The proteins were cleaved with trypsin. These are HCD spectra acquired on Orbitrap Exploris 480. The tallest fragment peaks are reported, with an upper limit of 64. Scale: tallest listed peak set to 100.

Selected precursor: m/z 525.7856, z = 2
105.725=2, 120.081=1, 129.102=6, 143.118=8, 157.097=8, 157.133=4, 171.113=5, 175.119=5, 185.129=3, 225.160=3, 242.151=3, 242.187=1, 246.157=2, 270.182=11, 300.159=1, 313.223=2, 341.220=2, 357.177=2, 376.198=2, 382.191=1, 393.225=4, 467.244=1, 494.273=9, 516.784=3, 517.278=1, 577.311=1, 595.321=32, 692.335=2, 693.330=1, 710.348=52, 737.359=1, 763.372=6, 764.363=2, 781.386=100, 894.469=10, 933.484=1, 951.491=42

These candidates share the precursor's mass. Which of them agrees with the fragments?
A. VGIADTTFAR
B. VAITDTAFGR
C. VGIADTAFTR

Candidate A.

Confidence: confident
Peaks accounted for:
- F immonium, 120.081
- a2, 129.102
- int(GI-CO), 143.118
- b2, 157.097
- int(IA-CO), 157.133
- int(GI), 171.113
- y1, 175.119
- int(IA), 185.129
- int(GIA), 242.151
- a3, 242.187
- y2, 246.157
- b3, 270.182
- int(IAD), 300.159
- a4, 313.223
- b4, 341.220
- int(GIAD), 357.177
- y3-NH3, 376.198
- y7-H2O++, 382.191
- y3, 393.225
- y9-H2O++, 467.244
- y4, 494.273
- prec-H2O++, 516.784
- y5-H2O, 577.311
- y5, 595.321
- y6-H2O, 692.335
- y6, 710.348
- y7-H2O, 763.372
- y7-NH3, 764.363
- y7, 781.386
- y8, 894.469
- y9-H2O, 933.484
- y9, 951.491